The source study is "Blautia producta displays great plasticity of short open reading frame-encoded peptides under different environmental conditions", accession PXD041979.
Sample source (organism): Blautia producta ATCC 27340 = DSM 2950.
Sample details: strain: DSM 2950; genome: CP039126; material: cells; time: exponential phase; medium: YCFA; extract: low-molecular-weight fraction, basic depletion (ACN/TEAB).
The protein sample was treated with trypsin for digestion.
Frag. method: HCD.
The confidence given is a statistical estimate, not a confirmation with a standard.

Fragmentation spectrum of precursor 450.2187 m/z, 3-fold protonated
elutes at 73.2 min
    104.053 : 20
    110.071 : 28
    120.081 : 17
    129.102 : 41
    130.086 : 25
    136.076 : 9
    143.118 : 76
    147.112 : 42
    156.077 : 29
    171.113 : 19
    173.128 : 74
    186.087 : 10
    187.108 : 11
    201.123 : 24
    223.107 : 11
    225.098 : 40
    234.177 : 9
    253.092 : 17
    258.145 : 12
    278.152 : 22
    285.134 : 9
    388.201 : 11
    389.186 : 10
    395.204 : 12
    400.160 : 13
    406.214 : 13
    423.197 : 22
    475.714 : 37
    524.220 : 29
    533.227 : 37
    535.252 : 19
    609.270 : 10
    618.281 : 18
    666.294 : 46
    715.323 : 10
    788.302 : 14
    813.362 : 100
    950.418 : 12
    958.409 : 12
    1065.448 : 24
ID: IGLN[+0.9840]HFMEQMK, high, 99%
Mass error: +2.0 ppm | Intensity explained: 76% | Cleavages seen: 10 of 10 | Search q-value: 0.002 | Organism: Blautia producta | Measured neutral mass: 1347.634 Da
Fragment ions: imm(M) at 104.053, imm(H) at 110.071, imm(F) at 120.081, y1-H2O at 129.102, y1-NH3 at 130.086, a2 at 143.118, y1 at 147.112, b2 at 171.113, int N[+0.9840]H-CO at 225.098, int N[+0.9840]H at 253.092, y2 at 278.152, int HF at 285.134, y3-H2O at 388.201, y3-NH3 at 389.186, int N[+0.9840]HF at 400.160, y3 at 406.214, int GLN[+0.9840]H at 423.197, y7++ at 475.714, y8-H2O++ at 524.220, y8++ at 533.227, y4 at 535.252, y10-H2O++ at 609.270, y10++ at 618.281, y5 at 666.294, y6 at 813.362, y7 at 950.418, y8 at 1065.448